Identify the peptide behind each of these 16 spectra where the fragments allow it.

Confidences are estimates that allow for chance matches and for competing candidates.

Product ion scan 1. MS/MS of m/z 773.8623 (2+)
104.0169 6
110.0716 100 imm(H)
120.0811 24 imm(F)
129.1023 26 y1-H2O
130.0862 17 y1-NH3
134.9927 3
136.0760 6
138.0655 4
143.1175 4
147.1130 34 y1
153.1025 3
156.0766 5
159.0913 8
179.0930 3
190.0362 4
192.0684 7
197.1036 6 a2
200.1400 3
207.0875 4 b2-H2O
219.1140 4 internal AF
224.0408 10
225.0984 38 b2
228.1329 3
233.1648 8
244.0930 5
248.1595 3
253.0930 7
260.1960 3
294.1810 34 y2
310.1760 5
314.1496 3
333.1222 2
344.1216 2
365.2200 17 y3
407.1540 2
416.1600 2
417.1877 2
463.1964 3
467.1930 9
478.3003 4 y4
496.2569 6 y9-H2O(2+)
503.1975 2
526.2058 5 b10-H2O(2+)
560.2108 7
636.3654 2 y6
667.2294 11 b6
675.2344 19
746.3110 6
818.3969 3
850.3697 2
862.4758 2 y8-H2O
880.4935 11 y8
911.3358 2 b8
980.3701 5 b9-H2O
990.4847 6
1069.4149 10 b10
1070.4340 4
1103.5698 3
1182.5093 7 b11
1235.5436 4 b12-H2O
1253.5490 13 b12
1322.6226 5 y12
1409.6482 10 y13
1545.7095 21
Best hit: HSSD(-h2o)EEPFSALAFK
Estimated probability: 40%
Close rivals: HSSDEE(-h2o)PFSALAFK (20%); HSSDE(-h2o)EPFSALAFK (15%); HSS(-h2o)DEEPFSALAFK (10%)
Localization is not certain.
Precursor neutral mass: 1545.710 Da

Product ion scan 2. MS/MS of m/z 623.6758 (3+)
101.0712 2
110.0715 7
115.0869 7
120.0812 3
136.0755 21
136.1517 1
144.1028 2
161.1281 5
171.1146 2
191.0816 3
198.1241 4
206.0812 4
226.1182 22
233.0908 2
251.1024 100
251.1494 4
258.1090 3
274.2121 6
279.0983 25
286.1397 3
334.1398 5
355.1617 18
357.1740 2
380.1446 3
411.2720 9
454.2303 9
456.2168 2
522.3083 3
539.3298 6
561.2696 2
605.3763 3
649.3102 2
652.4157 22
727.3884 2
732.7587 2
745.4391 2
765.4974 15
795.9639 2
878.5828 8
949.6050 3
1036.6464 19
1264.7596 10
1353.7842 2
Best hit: no peptide assigned
Precursor neutral mass: 1868.006 Da

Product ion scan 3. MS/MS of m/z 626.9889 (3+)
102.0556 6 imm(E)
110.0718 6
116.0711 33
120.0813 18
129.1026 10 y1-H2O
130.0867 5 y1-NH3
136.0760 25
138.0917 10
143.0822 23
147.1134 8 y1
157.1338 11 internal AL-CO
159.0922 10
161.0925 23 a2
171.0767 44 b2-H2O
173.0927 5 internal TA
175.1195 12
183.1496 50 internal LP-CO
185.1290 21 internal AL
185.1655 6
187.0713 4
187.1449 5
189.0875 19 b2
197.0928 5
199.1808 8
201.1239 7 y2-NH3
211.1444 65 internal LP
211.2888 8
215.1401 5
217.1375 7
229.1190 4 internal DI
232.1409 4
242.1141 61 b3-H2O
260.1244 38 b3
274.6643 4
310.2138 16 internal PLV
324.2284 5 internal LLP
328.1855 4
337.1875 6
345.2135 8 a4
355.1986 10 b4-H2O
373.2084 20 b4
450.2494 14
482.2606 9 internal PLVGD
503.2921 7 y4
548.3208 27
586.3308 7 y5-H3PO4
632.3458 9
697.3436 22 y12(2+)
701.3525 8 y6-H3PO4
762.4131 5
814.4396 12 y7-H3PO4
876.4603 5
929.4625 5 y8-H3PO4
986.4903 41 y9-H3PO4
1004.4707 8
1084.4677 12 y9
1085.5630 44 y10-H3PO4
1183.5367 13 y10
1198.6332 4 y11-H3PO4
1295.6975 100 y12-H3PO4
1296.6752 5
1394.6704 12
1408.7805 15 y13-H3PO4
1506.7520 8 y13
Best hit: STALLPLVGDIDT(ph)ERAK
Estimated probability: 98%
Mods: phosphorylation on T13; Theoretical neutral mass: 1877.9500 Da; Precursor mass error: -2.7 ppm; Cleavages seen: 8 of 16; Precursor neutral mass: 1877.945 Da

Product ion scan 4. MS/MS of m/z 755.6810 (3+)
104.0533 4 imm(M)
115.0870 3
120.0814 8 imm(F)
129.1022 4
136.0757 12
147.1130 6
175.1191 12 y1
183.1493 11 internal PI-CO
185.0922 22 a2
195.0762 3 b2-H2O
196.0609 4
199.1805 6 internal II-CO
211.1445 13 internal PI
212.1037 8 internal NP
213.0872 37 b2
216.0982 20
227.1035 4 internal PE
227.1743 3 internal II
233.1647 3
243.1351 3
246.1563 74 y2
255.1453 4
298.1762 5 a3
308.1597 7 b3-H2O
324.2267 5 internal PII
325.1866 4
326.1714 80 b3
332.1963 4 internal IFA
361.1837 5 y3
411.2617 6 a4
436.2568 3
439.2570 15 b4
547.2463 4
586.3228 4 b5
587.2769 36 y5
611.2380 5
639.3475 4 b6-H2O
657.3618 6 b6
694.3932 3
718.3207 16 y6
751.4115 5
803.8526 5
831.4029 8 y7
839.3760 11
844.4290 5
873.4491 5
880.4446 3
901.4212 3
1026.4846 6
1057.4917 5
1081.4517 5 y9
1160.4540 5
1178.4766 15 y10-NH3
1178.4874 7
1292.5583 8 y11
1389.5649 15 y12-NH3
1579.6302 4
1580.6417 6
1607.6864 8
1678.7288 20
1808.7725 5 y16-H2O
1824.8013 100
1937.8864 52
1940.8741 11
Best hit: DPIIFAMANPNPEIMPEDAR, carrying an aluminium ion in place of three protons (+23.958 Da) at an undetermined site
Estimated probability: 90%
Precursor neutral mass: 2264.021 Da

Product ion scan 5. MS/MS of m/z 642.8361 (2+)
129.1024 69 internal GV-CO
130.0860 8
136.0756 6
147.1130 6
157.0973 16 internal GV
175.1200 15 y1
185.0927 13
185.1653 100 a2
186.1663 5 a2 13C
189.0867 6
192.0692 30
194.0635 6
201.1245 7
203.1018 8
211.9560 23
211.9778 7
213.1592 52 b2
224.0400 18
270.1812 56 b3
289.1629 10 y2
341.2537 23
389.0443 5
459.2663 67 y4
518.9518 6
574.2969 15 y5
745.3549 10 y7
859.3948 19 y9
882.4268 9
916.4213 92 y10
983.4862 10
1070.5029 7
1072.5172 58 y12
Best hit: VIGVGGGGNN(deam)AVNR
Estimated probability: 95%
Mods: deamidation on N10; Theoretical neutral mass: 1283.6582 Da; Precursor mass error: -0.4 ppm; Cleavages seen: 9 of 13; Precursor neutral mass: 1283.658 Da

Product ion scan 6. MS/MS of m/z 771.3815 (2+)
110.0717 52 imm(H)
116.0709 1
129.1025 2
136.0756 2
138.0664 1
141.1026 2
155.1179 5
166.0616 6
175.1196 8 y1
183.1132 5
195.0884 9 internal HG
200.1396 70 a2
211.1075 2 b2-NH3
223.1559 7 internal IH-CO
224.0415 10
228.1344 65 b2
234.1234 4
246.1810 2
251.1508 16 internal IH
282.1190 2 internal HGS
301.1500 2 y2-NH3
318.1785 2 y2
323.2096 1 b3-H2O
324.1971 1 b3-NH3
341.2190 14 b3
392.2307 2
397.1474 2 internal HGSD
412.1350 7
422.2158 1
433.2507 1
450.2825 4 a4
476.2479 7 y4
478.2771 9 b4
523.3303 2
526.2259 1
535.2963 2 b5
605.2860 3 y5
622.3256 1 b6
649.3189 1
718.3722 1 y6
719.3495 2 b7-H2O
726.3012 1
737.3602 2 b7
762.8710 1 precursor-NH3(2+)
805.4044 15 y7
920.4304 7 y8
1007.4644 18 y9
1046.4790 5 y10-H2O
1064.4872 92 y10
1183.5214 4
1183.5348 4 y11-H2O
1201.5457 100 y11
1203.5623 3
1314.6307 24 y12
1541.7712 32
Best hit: NIIHGSDSLESAE(me)R
Estimated probability: 90%
Mods: methylation on E13; Theoretical neutral mass: 1540.7481 Da; Precursor mass error: +0.2 ppm; Cleavages seen: 11 of 13; Precursor neutral mass: 1540.748 Da

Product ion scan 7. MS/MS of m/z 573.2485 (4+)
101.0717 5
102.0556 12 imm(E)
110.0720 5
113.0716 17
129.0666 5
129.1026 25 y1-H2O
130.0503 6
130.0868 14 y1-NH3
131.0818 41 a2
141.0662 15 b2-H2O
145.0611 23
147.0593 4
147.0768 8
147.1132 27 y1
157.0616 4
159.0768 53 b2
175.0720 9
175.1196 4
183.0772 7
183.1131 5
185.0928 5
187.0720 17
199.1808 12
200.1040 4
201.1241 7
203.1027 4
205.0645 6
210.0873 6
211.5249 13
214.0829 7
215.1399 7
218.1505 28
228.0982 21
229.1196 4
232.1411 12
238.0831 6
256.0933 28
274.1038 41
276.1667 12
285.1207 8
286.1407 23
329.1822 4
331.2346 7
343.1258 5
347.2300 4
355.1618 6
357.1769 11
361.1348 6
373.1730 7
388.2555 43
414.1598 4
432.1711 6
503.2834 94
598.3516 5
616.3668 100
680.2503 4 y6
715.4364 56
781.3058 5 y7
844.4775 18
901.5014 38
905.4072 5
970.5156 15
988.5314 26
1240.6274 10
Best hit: TGAGMMDC[+71.0371]KKALTETDGDMDK selected as M+1
Estimated probability: 60%
Precursor neutral mass: 2288.965 Da (M+1 peak)

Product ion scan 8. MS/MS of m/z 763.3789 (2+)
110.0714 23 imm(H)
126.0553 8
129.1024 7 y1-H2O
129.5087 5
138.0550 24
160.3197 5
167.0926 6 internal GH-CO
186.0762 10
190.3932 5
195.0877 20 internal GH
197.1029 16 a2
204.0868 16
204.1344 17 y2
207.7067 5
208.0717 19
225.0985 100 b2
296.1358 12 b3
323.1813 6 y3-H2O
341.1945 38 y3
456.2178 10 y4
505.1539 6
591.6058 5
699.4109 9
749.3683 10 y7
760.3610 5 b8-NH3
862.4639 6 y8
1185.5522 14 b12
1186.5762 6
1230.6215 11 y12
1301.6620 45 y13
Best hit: SHAN(-nh3)IGTIGHVDHGK
Estimated probability: 70%
Precursor neutral mass: 1524.743 Da

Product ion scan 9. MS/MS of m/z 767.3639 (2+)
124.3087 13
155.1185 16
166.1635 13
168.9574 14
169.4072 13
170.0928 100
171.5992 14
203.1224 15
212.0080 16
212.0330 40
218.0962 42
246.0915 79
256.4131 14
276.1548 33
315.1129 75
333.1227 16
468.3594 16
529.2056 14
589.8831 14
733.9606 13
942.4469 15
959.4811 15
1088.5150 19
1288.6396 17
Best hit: not identified
Precursor neutral mass: 1532.713 Da

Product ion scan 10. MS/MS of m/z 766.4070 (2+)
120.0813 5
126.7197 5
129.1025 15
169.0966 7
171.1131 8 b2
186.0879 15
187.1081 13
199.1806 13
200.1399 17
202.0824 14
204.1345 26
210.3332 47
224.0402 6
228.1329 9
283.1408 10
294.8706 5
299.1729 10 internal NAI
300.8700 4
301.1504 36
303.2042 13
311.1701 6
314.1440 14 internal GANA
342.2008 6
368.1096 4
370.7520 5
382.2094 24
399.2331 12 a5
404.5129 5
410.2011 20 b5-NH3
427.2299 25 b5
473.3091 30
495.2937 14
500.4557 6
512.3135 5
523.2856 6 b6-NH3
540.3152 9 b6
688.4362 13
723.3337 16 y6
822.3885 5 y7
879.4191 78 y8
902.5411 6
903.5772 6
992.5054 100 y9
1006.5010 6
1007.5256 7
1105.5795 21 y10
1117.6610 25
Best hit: LGANAILGVSMAC[+71.0371]AR[+14.0157]
Estimated probability: 35%
Precursor neutral mass: 1530.799 Da

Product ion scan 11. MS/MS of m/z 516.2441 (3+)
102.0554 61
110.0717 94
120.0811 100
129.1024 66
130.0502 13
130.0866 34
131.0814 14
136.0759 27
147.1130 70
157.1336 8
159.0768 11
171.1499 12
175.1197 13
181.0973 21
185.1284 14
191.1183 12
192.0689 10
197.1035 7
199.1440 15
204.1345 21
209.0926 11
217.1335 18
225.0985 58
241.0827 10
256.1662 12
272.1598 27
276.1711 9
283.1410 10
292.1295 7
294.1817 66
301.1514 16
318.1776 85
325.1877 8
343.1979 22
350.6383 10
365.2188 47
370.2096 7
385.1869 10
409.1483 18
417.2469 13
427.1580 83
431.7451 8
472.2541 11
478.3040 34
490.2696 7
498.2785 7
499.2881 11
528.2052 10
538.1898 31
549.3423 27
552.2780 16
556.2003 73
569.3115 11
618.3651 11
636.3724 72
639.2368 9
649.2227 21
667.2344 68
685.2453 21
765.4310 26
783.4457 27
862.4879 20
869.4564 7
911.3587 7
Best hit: none found
Precursor neutral mass: 1545.710 Da

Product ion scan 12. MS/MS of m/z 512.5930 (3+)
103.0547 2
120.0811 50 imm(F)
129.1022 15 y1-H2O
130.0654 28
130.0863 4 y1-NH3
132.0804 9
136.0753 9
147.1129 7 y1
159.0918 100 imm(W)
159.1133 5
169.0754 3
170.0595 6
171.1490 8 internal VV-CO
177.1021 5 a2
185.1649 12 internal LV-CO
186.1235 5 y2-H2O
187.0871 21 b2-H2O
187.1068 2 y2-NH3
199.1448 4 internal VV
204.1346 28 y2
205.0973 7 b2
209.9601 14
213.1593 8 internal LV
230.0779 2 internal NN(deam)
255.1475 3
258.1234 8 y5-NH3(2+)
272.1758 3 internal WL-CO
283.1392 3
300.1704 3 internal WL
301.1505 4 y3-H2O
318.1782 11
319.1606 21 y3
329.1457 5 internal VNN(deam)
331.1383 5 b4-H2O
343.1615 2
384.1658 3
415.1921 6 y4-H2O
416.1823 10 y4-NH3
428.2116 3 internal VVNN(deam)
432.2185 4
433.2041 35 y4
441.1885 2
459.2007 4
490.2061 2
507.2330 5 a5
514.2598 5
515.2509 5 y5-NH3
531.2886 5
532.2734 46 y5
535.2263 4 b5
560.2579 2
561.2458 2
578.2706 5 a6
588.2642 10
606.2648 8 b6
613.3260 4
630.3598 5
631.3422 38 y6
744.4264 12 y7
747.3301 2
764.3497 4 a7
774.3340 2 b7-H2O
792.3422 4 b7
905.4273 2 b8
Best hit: FGSGWAWLVVNN(deam)GK
Estimated probability: 90%
Close rivals: FGSGWAWLVVN(deam)NGK (5%)
Localization is not certain.
Mods: deamidation on N12; Theoretical neutral mass: 1534.7569 Da; Precursor mass error: +0.2 ppm; Cleavages seen: 10 of 13; Precursor neutral mass: 1534.757 Da

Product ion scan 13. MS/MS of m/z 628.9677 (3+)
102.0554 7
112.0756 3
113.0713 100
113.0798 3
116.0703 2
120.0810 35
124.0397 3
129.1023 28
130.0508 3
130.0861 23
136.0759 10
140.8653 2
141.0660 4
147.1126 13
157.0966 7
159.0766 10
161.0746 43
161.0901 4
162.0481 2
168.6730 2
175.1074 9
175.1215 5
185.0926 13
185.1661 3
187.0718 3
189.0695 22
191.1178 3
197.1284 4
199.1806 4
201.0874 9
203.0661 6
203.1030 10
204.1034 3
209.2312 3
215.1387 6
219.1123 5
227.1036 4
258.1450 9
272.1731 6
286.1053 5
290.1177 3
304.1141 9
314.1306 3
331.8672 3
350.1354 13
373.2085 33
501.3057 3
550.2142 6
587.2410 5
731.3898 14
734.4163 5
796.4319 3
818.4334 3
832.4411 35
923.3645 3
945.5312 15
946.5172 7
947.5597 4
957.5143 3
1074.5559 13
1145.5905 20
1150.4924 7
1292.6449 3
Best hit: none found
Precursor neutral mass: 1883.881 Da

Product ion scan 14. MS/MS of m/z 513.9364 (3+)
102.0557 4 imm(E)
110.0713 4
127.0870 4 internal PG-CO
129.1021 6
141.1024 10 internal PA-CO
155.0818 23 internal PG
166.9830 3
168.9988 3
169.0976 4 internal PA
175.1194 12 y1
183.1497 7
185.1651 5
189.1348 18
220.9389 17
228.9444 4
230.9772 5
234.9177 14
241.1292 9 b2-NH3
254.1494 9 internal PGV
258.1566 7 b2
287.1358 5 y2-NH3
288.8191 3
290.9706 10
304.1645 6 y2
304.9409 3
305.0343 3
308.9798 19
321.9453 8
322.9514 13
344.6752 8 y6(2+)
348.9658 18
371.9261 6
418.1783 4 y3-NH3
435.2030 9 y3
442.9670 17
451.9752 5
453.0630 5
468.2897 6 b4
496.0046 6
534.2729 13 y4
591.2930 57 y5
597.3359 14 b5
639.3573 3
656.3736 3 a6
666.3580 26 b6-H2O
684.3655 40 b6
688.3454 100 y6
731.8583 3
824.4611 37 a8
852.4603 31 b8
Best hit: TRPIESPAPGVMD(me)R
Estimated probability: 65%
Close rivals: TRPIESPAPGVMDR(me) (25%)
Localization is not certain.
Precursor neutral mass: 1538.787 Da

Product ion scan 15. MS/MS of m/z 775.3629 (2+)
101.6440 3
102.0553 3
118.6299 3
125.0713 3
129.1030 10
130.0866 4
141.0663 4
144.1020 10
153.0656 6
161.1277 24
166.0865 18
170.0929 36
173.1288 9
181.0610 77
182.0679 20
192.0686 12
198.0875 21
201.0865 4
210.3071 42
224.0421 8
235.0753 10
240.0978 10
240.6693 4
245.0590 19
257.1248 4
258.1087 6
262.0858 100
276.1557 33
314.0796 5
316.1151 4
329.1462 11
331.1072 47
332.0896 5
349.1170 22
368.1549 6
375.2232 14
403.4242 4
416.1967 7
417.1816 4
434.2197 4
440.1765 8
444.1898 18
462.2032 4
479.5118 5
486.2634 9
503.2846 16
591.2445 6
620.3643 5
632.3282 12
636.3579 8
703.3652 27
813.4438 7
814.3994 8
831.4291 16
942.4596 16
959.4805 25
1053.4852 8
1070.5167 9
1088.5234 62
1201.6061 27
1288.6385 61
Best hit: not identified
Precursor neutral mass: 1548.711 Da

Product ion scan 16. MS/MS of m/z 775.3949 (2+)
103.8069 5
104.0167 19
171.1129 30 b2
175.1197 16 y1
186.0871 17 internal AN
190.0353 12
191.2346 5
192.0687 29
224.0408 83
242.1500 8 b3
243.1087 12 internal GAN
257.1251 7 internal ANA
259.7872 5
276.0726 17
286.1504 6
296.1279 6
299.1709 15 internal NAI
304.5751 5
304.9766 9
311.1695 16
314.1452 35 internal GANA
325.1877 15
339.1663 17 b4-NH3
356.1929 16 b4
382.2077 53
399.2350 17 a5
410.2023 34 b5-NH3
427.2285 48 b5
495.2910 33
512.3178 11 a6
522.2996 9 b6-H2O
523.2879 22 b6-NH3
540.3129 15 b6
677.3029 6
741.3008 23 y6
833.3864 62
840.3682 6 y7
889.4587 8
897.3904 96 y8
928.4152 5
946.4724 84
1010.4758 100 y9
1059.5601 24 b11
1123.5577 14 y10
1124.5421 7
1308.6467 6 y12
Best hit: LGANAILGVSM[+31.9898]AC[+71.0371]AR
Estimated probability: 40%
Precursor neutral mass: 1548.775 Da

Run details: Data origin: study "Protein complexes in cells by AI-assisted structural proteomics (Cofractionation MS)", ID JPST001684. Organism(s): Bacillus subtilis subsp. subtilis str. 168. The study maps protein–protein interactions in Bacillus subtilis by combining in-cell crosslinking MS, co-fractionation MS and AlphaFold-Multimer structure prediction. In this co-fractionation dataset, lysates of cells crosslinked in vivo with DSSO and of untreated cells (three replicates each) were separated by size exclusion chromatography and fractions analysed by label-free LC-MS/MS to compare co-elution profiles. The protease used was trypsin. Measurements were performed with Q Exactive as the instrument.